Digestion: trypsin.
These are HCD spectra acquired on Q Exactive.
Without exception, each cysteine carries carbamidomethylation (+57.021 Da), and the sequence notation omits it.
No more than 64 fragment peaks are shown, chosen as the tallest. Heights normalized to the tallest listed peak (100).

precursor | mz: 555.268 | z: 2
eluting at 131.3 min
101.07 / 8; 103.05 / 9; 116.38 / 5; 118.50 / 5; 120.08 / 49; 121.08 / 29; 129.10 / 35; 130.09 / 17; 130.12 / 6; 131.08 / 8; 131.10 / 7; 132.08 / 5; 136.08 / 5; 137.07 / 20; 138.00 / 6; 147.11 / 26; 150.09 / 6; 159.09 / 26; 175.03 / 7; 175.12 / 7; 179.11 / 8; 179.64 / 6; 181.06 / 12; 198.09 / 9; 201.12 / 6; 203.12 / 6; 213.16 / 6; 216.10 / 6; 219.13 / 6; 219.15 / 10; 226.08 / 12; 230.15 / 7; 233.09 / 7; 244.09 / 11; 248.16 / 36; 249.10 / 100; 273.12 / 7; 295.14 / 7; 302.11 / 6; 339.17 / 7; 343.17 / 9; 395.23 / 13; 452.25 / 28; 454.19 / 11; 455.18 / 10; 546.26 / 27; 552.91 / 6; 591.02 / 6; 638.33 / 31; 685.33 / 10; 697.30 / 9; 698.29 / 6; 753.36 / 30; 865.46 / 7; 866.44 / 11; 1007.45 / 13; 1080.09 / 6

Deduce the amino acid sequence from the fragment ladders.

Precursor at m/z 555.268 and 2+, hence neutral mass 1108.521 Da.

Take water plus a proton (19.018) as the start and read the y series from the C-terminus:
y1 147.11: +128.09 = K
y2 248.16: +101.05 = T
y3 395.23: +147.07 = F
y4 452.25: +57.02 = G
y5 638.33: +186.08 = W
y6 753.36: +115.03 = D
y7 866.44: +113.08 = L/I
MH+ - last y ion: 243.09 = a mass that would fit D + Q, or E + N, or G + W

Partial sequence: (243.09 Da)LDWGFTK. L stands for leucine or isoleucine, which have the same mass.

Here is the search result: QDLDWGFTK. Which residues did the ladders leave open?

- QD: calculated 243.086, observed 243.09
The peptide's calculated mass is 1108.519 Da.

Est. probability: 0.99
Fragment ions: 147.11 (y1 +K); 248.16 (y2 +T); 395.23 (y3 +F); 452.25 (y4 +G); 638.33 (y5 +W); 753.36 (y6 +D); 866.44 (y7 +L); 244.09 (b2 +QD); 129.10 (y1-18); 130.09 (y1-17); 230.15 (y2-18); 226.08 (b2-18); 339.17 (b3-18); 454.19 (b4-18); 101.07 (a1); 216.10 (a2); 546.26 (parent-18^2); 302.11 (int. DW); 120.08 (immonium F); 159.09 (immonium W)